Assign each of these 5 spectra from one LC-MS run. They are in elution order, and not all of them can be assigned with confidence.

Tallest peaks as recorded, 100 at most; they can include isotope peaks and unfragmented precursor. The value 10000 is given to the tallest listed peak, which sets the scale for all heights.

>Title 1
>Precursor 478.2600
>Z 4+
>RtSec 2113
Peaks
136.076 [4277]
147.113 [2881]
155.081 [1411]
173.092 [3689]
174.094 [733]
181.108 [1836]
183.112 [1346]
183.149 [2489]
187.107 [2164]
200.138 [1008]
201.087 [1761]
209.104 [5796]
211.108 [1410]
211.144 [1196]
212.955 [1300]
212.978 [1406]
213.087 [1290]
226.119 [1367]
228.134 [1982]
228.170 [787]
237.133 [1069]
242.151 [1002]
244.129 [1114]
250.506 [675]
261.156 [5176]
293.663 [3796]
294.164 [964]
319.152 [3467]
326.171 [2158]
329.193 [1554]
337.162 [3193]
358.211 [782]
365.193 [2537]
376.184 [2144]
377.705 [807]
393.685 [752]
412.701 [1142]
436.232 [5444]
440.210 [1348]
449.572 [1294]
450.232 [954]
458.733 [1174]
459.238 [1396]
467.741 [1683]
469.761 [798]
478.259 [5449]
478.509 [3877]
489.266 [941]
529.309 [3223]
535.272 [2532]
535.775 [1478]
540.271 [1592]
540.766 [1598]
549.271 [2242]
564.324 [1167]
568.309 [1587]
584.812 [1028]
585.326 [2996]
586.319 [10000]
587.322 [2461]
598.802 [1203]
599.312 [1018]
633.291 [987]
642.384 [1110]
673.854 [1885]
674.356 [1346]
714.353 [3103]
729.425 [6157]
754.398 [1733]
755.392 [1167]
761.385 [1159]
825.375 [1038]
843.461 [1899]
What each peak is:
y5	586.319
b2	209.104
parent⁴⁺	478.259
b4	436.232
y2	261.156
imm(Y)	136.076
parent⁴⁺ iso1	478.509
y5²⁺	293.663
b3-H2O	319.152
b3	337.162
y1	147.113
internal PL-CO	183.149
y5 iso1	587.322
b10²⁺	549.271
internal PLN(+0.98)	326.171
y3	376.184
internal QV	228.134
y12²⁺	673.854
a2	181.108
b9²⁺	467.741
b10-NH3²⁺	540.766
b10-H2O²⁺	540.271
y12²⁺ iso1	674.356
y12³⁺	449.572
internal PD	213.087
b11²⁺	598.802
internal PL	211.144
b9-H2O²⁺	458.733
b5	564.324
y2-NH3	244.129
internal QV-CO	200.138
internal PDGTYV	633.291
y5²⁺ iso1	294.164
y4	489.266
internal VK	228.170
Best candidate: HAQVKPDGTYVKPLN(+0.98)NK, good
Calculated monoisotopic mass: 1909.0058 Da
Intensity explained: 59%
Cleavages seen: 12 of 16
Organism: Bos taurus
Precursor neutral mass: 1909.011 Da

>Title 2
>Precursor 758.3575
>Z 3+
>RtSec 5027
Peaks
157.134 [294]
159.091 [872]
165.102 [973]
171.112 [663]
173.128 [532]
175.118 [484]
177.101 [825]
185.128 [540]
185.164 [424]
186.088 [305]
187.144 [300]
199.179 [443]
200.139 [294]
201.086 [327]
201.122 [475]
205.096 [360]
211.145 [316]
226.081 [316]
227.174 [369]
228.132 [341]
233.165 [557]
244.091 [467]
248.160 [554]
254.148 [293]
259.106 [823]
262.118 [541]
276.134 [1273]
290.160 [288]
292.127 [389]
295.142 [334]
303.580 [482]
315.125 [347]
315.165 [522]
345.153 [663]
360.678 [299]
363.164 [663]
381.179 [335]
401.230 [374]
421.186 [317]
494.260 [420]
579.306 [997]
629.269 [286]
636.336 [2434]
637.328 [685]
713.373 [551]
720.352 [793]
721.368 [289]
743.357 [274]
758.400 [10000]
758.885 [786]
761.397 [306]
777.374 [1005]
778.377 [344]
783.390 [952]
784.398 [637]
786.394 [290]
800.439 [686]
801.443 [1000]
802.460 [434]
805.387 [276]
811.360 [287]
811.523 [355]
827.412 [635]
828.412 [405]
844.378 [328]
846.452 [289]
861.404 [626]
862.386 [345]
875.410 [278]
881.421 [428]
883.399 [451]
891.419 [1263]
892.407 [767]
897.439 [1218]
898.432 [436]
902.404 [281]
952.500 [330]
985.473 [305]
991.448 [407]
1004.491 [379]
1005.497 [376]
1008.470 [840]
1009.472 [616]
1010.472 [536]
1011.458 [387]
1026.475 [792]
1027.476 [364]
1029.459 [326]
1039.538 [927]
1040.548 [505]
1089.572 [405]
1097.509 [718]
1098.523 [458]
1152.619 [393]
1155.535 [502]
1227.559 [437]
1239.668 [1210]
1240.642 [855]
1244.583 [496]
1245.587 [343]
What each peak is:
y6	636.336
y8	897.439
y5	579.306
y7	783.390
y9-H2O	1008.470
a2	177.101
y9	1026.475
y10	1097.509
y7 iso1	784.398
y9-H2O iso1	1009.472
y2	248.160
y9-H2O iso2	1010.472
y11	1244.583
y11-NH3	1227.559
b9-H2O	1011.458
y9 iso1	1027.476
b2	205.096
internal AEN	315.125
y11 iso1	1245.587
b9	1029.459
y5²⁺	290.160
b5	629.269
Best candidate: GFFNYQ(+0.98)ASIFAENFGPSFTK, fair; or GFFN(+0.98)YQASIFAENFGPSFTK, speculative
Organism: Bos taurus
Precursor neutral mass: 2272.051 Da

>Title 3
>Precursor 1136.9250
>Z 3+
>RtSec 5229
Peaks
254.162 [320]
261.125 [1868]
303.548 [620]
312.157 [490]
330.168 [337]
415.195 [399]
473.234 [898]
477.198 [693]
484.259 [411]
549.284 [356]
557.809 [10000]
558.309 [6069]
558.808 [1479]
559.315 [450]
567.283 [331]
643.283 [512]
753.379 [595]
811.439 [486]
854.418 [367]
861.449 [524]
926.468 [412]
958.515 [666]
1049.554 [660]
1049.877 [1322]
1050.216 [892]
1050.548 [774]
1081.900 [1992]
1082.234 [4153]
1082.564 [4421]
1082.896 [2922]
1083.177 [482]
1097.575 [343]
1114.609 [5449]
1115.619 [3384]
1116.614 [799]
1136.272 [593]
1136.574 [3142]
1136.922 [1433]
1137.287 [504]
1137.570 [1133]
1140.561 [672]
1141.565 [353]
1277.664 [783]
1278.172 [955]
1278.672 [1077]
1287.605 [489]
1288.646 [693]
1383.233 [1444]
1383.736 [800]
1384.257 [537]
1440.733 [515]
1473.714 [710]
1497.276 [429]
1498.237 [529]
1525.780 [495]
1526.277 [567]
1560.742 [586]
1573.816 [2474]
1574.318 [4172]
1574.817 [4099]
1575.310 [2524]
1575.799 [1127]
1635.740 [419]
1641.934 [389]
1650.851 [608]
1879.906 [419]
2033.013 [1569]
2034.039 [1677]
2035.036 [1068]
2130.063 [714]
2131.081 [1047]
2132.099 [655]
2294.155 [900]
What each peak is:
y9²⁺	557.809
y9²⁺ iso1	558.309
y9	1114.609
y29³⁺ iso2	1082.564
y28²⁺ iso1	1574.318
y29³⁺ iso1	1082.234
y28²⁺ iso2	1574.817
y9 iso1	1115.619
y29³⁺ iso3	1082.896
y28²⁺ iso3	1575.310
y28²⁺	1573.816
y29³⁺	1081.900
b2	261.125
y9²⁺ iso2	558.808
y22²⁺ iso2	1278.672
y22²⁺ iso1	1278.172
y9 iso2	1116.614
y22²⁺	1277.664
b10 iso1	1050.548
b10	1049.554
y12²⁺	753.379
y7	861.449
b6	643.283
y9²⁺ iso3	559.315
b4	415.195
y9-NH3²⁺	549.284
y9-NH3	1097.575
internal PR	254.162
Best candidate: YPPGPMPLPVLGNLLQVDFEDPRPSFNQLR as its M+2 isotope, tentative; or YPPGPMPLPVLGN(+0.98)LLQVDFEDPRPSFNQLR as its M+1 isotope, speculative; or YPPGPMPLPVLGNLLQ(+0.98)VDFEDPRPSFNQLR as its M+1 isotope, speculative
The extra dalton could be deamidation or an isotope peak.
Precursor neutral mass: 3407.753 Da (M+2 peak)

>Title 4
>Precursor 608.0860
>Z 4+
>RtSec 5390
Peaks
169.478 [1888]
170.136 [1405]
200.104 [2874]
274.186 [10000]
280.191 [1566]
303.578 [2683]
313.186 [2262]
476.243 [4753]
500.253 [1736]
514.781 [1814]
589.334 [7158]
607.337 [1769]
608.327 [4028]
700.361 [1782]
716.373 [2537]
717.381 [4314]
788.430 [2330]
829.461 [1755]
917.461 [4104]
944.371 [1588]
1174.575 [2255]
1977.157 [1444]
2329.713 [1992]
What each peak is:
y2	274.186
y5	589.334
y4	476.243
y6	717.381
y8	917.461
internal AQ	200.104
b7	716.373
y7	788.430
internal AQL	313.186
y6-NH3	700.361
b8	829.461
b5-NH3	500.253
Best candidate: FGAQLAQIQALISGIEAQLSDVR as its M+1 isotope, good
Calculated monoisotopic mass: 2427.3122 Da
Intensity explained: 67%
Cleavages seen: 8 of 22
Organism: Bos taurus
Precursor neutral mass: 2428.315 Da (M+1 peak)

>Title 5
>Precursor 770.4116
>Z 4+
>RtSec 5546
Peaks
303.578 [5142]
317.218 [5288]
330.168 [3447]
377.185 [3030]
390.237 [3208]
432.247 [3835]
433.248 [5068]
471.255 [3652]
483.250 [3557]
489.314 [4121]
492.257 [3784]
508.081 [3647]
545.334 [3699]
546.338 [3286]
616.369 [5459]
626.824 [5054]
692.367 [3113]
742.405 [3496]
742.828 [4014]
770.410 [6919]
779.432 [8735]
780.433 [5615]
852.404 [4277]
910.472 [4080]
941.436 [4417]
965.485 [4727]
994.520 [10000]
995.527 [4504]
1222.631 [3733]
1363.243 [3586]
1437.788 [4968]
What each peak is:
y9	994.520
y7	779.432
y7 iso1	780.433
y6	616.369
y3	317.218
y27-H2O²⁺	1437.788
b9-H2O	965.485
y9 iso1	995.527
b8-H2O	852.404
y4	432.247
y11	1222.631
y5	545.334
internal TLD	330.168
y5 iso1	546.338
Best candidate: SPENVIETISSLLASVTLDLSQYALDIGK as its M+2 isotope, good
Calculated monoisotopic mass: 3075.6227 Da
Intensity explained: 51%
Cleavages seen: 7 of 28
Organism: Bos taurus
Precursor neutral mass: 3077.617 Da (M+2 peak)

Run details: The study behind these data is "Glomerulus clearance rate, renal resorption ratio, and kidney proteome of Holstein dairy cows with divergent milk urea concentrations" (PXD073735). Species: Bos taurus. Conditions of this sample: strain: German Holstein; material: kidney cortex and medulla; medium: total mixed ration, 15% crude protein. Digestion: trypsin. Data acquired on Q Exactive HF.